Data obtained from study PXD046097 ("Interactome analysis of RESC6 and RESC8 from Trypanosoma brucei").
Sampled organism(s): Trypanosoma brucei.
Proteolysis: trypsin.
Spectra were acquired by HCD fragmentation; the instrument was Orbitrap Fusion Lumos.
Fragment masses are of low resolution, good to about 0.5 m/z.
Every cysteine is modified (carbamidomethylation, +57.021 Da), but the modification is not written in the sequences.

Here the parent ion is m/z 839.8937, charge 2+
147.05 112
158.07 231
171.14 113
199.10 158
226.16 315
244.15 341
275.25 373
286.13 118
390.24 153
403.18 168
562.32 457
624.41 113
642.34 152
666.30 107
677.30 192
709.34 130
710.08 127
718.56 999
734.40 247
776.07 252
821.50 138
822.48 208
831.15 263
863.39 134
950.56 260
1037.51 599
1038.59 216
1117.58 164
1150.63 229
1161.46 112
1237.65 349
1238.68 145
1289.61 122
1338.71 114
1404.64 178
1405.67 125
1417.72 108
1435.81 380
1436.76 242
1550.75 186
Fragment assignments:
| m/z | ion |
|---|---|
| 147.05 | y_1 +K |
| 275.25 | y_2 +K |
| 390.24 | y_3 +D |
| 562.32 | y_5 +GD |
| 677.30 | y_6 +N(deam) |
| 734.40 | y_7 +G |
| 863.39 | y_8 +E |
| 950.56 | y_9 +S |
| 1037.51 | y_10 +S |
| 1150.63 | y_11 +L |
| 1237.65 | y_12 +S |
| 1338.71 | y_13 +T |
| 1435.81 | y_14 +P |
| 718.56 | y_14^2 |
| 1550.75 | y_15 +D |
| 776.07 | y_15^2 |
| 244.15 | b_2 +KD |
| 642.34 | b_6 |
| 1117.58 | b_11 |
| 1289.61 | b_13 +GD |
| 1404.64 | b_14 +D |
| 1417.72 | y_14-H2O |
| 226.16 | b_2-H2O |
| 624.41 | b_6-H2O |
| 831.15 | parent-H2O^2 |
| 1038.59 | y_10 iso1 |
| 1238.68 | y_12 iso1 |
| 1405.67 | b_14 iso1 |
| 1436.76 | y_14 iso1 |
Proposed sequence: KDPTSLSSEGN(deam)GDDKK
Assignment confidence: very high, 99%
Modified residues: deamidation on N11
Formula: C67H111N19O31
Calculated monoisotopic mass: 1677.7693 Da
Bond coverage: 14 of 15
Source protein: Uncharacterized protein (Tb06.28P18.1040, Q585M2)
Location: 352-367
Taxon: Trypanosoma brucei
Measured neutral mass: 1677.773 Da
Residues whose order the peaks leave open: G12-D13